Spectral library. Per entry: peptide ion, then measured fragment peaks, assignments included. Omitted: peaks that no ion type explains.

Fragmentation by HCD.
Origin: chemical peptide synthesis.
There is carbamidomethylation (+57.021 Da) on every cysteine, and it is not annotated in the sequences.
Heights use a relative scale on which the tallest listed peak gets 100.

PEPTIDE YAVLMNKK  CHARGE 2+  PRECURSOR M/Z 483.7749
803.480	35 [y7]
786.460	2 [y7-NH3]
732.442	68 [y6]
715.416	5 [y6-NH3]
633.374	65 [y5]
616.349	4 [y5-NH3]
520.290	40 [y4]
503.265	4 [y4-NH3]
502.283	1 [y4-H2O]
487.271	3 [int LMNK]
475.260	2 [precursor-NH3++]
458.241	3 [int VLMN]
447.260	2 [b4]
402.243	10 [y7++]
389.250	19 [y3]
374.185	6 [int MNK]
372.226	4 [y3-NH3]
366.725	14 [y6++]
359.174	4 [int LMN]
344.200	2 [int VLM]
334.176	14 [b3]
317.190	4 [y5++]
284.196	4 [int AVL]
275.207	10 [y2]
257.197	2 [y2-H2O]
246.090	4 [int MN]
245.131	3 [int LM]
243.145	18 [int NK]
235.107	82 [b2]
217.136	2 [int LM-CO]
213.159	7 [int VL]
207.112	84 [a2]
185.165	8 [int VL-CO]
171.112	4 [int AV]
147.113	7 [y1]
143.118	4 [int AV-CO]
136.076	100 [imm Y]
130.086	3 [y1-NH3]
129.102	13 [y1-H2O]
Probability correct: 99%

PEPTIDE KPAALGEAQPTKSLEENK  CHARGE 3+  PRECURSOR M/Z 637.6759
1045.549	40 [y9]
1028.529	5 [y9-NH3]
948.495	5 [y8]
891.963	78 [y17++]
883.455	16 [y17-NH3++]
882.964	10 [b17++]
874.448	4 [b17-NH3++]
866.471	29 [b9]
847.454	6 [y7]
843.437	34 [y16++]
825.944	13 [b16++]
807.918	18 [y15++]
772.403	14 [y14++]
761.421	6 [b15++]
738.409	22 [b8]
719.354	15 [y6]
715.859	17 [y13++]
667.378	19 [b7]
656.360	4 [int PTKSLE]
650.351	3 [b7-NH3]
632.004	100 [precursor-NH3+++]
631.677	55 [precursor-H2O+++]
622.829	9 [y11++]
594.978	42 [y17+++]
578.794	4 [y10-NH3++]
539.282	4 [int PAALGE]
523.278	41 [y9++]
433.738	6 [b9++]
424.229	4 [y7++]
390.198	7 [y3]
372.187	5 [y3-H2O]
369.713	6 [b8++]
368.229	4 [b4]
353.218	4 [int PAAL]
327.202	4 [int PTK]
261.155	20 [y2]
244.129	4 [y2-NH3]
240.133	8 [int PAA]
226.154	10 [b2]
226.118	3 [int QP]
200.102	4 [int AQ]
199.107	4 [int PT]
169.097	5 [int PA]
147.112	9 [y1]
129.102	40 [y1-H2O]
Probability correct: 99%